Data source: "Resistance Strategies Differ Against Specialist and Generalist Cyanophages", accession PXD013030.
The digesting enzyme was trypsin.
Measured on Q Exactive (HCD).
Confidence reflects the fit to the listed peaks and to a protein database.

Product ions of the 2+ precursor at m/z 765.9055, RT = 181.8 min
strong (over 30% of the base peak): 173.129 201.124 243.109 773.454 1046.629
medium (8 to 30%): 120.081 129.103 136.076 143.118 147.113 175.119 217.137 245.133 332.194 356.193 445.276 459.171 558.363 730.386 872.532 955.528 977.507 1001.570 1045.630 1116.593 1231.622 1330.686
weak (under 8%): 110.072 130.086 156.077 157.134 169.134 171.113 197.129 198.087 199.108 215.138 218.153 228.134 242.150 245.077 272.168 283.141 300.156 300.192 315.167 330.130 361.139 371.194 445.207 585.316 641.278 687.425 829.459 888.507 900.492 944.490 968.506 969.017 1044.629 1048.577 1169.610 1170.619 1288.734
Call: TVVDDEVSQLLNAK (prob. 99%)
Mods: none; Monoisotopic mass: 1529.7937 Da; Backbone bonds with an ion: 11 of 13; Precursor neutral mass: 1529.796 Da
Annotated peaks: {"y1-H2O": 129.10, "y1-NH3": 130.09, "y1": 147.11, "a2": 173.13, "b2": 201.12, "y2": 218.15, "LN internal": 228.13, "QL internal": 242.15, "DE internal": 245.08, "b3": 300.19, "y3-NH3": 315.17, "VDD internal": 330.13, "y3": 332.19, "y4": 445.28, "VDDE internal": 459.17, "y5": 558.36, "b6-H2O": 641.28, "y7": 773.45, "y8": 872.53, "y9": 1001.57, "y10": 1116.59, "y11": 1231.62, "y12": 1330.69}